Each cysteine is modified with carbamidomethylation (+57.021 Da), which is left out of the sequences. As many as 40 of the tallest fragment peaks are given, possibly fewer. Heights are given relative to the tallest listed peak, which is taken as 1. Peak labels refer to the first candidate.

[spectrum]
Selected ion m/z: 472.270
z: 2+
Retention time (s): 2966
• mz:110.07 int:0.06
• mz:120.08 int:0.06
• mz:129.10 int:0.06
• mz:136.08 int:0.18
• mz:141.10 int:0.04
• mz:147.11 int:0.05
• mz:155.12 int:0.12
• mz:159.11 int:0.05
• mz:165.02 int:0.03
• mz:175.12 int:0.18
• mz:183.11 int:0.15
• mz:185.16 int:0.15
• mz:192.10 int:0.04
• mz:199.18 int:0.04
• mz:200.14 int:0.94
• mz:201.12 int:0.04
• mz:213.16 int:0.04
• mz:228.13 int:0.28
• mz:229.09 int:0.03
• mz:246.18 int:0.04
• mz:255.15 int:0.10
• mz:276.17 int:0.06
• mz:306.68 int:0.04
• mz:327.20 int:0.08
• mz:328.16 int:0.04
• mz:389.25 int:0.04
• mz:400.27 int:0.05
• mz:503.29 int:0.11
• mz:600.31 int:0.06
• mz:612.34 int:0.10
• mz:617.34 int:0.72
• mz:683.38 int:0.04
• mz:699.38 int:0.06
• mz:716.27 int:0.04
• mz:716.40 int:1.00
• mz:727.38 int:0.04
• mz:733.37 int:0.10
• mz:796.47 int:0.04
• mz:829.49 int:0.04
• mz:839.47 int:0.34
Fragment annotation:
175.12: y1
185.16: internal LV-CO
200.14: a2
213.16: internal LV
228.13: b2
229.09: internal NN
276.17: y2
327.20: b3
328.16: internal VNN
389.25: y3
503.29: y4
600.31: y5-NH3
617.34: y5
699.38: y6-NH3
716.40: y6
829.49: y7
Sequences that fit:
1) NLVNNLTR (prob. 99%)
Mods: none
Elemental formula: C39H70N14O13
Monoisotopic mass: 942.5247 Da
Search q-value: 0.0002
Organism: Dehalobacter restrictus

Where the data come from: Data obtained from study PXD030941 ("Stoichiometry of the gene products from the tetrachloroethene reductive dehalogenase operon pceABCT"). The specimen is from Dehalobacter restrictus. Digest: trypsin. Recorded with HCD fragmentation (instrument: Orbitrap Exploris 480).